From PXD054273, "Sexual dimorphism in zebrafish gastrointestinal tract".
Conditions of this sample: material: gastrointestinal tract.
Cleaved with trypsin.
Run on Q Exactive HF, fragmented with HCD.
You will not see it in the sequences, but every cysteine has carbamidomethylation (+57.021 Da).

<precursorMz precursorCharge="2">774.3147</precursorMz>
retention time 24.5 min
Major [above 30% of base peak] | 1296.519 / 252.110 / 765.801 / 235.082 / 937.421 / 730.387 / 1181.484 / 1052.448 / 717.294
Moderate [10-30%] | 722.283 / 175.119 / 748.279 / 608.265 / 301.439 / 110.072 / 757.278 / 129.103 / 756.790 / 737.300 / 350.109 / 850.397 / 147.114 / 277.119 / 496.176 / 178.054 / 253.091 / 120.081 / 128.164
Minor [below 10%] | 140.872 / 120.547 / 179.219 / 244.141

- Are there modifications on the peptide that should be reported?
  No, there is none to report.

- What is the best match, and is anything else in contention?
  1. NHDEDSLECLCR, very high, 99%

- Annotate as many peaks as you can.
  y1 175.119
y4 608.265
y5 737.300
y6 850.397
y7 937.421
y8 1052.448
y9 1181.484
y10 1296.519
y11++ 717.294
b2 252.110
b4 496.176
b2-NH3 235.082
b3-NH3 350.109
prec-NH3++ 765.801
HD internal 253.091
Imm-H 110.072

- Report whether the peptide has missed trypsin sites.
  Missed cleavages: none.

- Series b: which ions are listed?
  b2 and b4.